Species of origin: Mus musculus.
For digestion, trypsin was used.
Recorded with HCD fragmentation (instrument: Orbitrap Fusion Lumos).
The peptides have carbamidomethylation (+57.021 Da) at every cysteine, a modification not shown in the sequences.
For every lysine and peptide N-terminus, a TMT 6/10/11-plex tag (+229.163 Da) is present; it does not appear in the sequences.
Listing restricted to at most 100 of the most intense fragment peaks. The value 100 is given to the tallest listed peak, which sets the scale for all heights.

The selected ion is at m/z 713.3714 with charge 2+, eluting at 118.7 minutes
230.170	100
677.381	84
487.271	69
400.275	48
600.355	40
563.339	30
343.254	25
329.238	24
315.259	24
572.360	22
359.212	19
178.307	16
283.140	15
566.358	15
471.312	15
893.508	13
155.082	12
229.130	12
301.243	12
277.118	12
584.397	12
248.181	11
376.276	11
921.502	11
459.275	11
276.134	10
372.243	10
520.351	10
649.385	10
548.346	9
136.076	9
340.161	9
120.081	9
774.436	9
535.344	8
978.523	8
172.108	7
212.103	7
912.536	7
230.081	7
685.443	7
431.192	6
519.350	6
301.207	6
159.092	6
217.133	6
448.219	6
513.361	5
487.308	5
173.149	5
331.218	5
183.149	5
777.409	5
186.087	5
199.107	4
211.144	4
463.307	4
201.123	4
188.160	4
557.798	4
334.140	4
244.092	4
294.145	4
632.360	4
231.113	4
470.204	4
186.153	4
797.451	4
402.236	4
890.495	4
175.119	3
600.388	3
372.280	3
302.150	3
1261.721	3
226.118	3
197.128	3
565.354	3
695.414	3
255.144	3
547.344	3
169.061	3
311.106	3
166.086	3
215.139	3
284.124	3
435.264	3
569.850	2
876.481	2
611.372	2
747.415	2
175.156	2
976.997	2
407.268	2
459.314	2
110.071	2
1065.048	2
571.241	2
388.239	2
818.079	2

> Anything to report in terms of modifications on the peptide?
No.

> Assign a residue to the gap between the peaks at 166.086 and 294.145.
It works out to 128.059, which fits glutamine (Q) (residue mass 128.059).

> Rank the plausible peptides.
VAYNPFGPGQF
Estimated confidence: very high, 99%

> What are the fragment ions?
| m/z | ion |
|---|---|
| 120.081 | immonium F |
| 136.076 | immonium Y |
| 166.086 | y1 |
| 212.103 | internal-GPG |
| 230.170 | tag ion |
| 276.134 | y2-H2O |
| 277.118 | y2-NH3 |
| 283.140 | internal-PGQ |
| 294.145 | y2 |
| 301.243 | a1 |
| 302.150 | internal-PFG |
| 329.238 | b1 |
| 334.140 | y3-NH3 |
| 340.161 | internal-GPGQ |
| 372.280 | a2 |
| 400.275 | b2 |
| 431.192 | y4-NH3 |
| 448.219 | y4 |
| 535.344 | a3 |
| 563.339 | b3 |
| 649.385 | a4 |
| 677.381 | b4 |
| 774.436 | b5 |
| 893.508 | a6 |
| 921.502 | b6 |
| 978.523 | b7 |

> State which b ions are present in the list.
b1, b2, b3, b4, b5, b6 and b7.

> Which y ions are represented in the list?
y1, y2 and y4.

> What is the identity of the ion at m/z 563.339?
That peak, m/z 563.339, is b3: the first 3 residues (VAY), charge 1+.

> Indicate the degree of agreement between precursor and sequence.
The theoretical m/z is 713.3718, which gives an error of -0.6 ppm.